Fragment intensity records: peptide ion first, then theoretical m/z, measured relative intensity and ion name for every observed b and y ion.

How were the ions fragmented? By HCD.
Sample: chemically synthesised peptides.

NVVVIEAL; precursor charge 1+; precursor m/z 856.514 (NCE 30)
132.102 3 y1+
214.119 40 b2+
313.187 100 b3+
332.182 4 y3+
412.255 65 b4+
525.340 12 b5+
654.382 6 b6+
725.419 5 b7+

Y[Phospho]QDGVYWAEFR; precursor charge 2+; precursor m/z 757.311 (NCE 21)
175.119 11 y1+
322.187 19 y2+
372.096 44 b2+
451.230 21 y3+
487.122 10 b3+
522.267 41 y4+
544.144 8 b4+
571.767 2 y9++
635.796 8 y10++
643.212 33 b5+
708.346 49 y5+
806.276 19 b6+
871.410 100 y6+
970.478 7 y7+
992.355 18 b7+
1027.500 24 y8+
1063.392 11 b8+
1142.526 67 y9+
1192.435 7 b9+
1339.503 4 b10+

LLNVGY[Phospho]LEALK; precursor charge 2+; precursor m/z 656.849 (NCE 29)
147.113 3 y1+
227.175 26 b2+
260.197 2 y2+
331.234 6 y3+
341.218 34 b3+
440.287 5 b4+
460.277 4 y4+
486.744 5 y8++
543.765 5 y9++
573.361 5 y5+
600.307 5 y10++
816.390 8 y6+
873.412 100 y7+
972.480 32 y8+
982.465 6 b8+
1053.502 1 b9+
1086.523 66 y9+
1199.607 3 y10+

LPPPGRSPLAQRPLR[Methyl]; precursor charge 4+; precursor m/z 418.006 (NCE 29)
189.135 2 y1+
211.144 3 b2+
399.271 2 y3+
454.609 22 y12+++
486.960 100 y13+++
519.311 24 y14+++
526.322 1 y9++
681.410 2 y12++

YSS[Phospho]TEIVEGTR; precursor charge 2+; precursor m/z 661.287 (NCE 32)
175.119 8 y1+
251.103 18 b2+
276.167 1 y2+
281.153 2 y5++
333.188 36 y3+
337.695 2 y6++
418.101 3 b3+
462.231 54 y4+
561.299 96 y5+
648.191 5 b5+
674.383 100 y6+
803.426 44 y7+
904.473 33 y8+
1071.472 11 y9+
1158.504 4 y10+

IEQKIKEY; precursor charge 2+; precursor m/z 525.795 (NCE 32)
182.081 54 y1+
243.134 100 b2+
311.124 11 y2+
340.703 2 y5++
370.737 3 b6++
371.193 22 b3+
404.732 22 y6++
435.258 38 b7++
439.219 60 y3+
469.253 40 y7++
499.287 30 b4+
552.303 32 y4+
612.372 28 b5+
680.398 42 y5+
740.466 6 b6+
808.456 50 y6+
869.509 10 b7+
937.499 45 y7+

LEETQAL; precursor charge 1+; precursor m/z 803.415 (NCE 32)
132.102 20 y1+
203.139 5 y2+
243.134 100 b2+
331.198 10 y3+
372.177 44 b3+
432.245 5 y4+
473.224 23 b4+
601.283 9 b5+
672.320 17 b6+

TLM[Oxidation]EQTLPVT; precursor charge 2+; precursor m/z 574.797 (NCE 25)
120.066 36 y1+
215.139 6 b2+
219.134 3 y2+
316.187 100 y3+
362.174 2 b3+
429.271 6 y4+
491.217 3 b4+
619.276 12 b5+
720.323 22 b6+
833.407 57 b7+
930.460 4 b8+
1029.529 12 b9+

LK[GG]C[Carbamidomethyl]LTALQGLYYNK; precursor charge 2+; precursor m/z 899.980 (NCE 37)
147.113 30 y1+
261.156 100 y2+
356.229 34 b2+
424.219 63 y3+
516.260 72 b3+
587.282 67 y4+
629.344 7 b4+
700.366 22 y5+
730.392 10 b5+
757.388 71 y6+
801.429 24 b6+
885.446 22 y7+
914.513 13 b7+
998.531 26 y8+
1069.568 27 y9+
1099.593 11 b9+
1170.615 27 y10+
1283.699 19 y11+
1443.730 17 y12+

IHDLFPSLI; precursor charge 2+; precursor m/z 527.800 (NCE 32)
132.102 33 y1+
245.186 22 y2+
251.150 14 b2+
332.218 1 y3+
362.195 3 b6++
366.177 29 b3+
405.711 3 b7++
429.271 12 y4+
479.261 37 b4+
626.330 100 b5+
723.382 2 b6+
810.414 25 b7+
923.499 12 b8+

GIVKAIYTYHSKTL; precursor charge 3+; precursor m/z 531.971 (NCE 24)
132.102 38 y1+
171.113 44 b2+
233.150 38 y2+
270.181 19 b3+
293.171 56 y5++
361.245 6 y3+
374.703 28 y6++
423.758 5 b8++
425.227 18 y7++
448.277 45 y4+
469.313 10 b5+
505.289 4 b9++
506.759 24 y8++
563.301 14 y9++
573.819 38 b10++
582.397 29 b6+
585.336 75 y5+
598.819 79 y10++
617.335 12 b11++
662.867 100 y11++
681.382 75 b12++
712.401 77 y12++
731.906 53 b13++
745.461 27 b7+
748.399 20 y6+
846.508 24 b8+
849.446 14 y7+
1009.572 15 b9+
1012.510 10 y8+
1196.631 4 y10+